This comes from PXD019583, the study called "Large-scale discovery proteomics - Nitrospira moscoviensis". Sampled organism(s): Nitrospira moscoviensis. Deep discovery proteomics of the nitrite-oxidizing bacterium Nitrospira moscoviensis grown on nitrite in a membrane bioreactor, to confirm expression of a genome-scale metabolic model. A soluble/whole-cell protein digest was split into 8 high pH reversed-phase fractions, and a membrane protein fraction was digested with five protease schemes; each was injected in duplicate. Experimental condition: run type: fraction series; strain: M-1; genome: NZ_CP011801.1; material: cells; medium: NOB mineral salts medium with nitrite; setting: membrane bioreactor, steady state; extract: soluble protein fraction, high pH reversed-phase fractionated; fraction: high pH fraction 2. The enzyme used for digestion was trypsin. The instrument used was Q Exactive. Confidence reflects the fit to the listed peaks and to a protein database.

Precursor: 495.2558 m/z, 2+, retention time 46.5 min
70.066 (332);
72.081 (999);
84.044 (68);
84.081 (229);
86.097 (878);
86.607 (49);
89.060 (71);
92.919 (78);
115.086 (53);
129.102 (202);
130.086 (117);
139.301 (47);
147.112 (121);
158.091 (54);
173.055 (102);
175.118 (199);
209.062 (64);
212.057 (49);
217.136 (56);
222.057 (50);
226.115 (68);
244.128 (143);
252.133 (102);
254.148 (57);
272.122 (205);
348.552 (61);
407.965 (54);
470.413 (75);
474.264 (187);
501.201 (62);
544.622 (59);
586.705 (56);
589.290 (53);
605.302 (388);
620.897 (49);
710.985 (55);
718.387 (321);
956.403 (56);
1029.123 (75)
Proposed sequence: DGVLMEVAR (confidence 99%)
Modified residues: none; Error: -4.2 ppm; Matched intensity: 60%; Cleavages seen: 5 of 8; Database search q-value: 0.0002; Protein: Tn7-like transposition protein A (NITMOv2_4280, A0A0K2GJ44); Organism: Nitrospira moscoviensis; Observed mass: 988.497 Da
Fragment assignments:
72.081,imm. V
84.044,imm. E-H2O
86.097,imm. L/I
158.091,y1-NH3
173.055,b2
175.118,y1
244.128,a3
272.122,b3
474.264,y4
605.302,y5
718.387,y6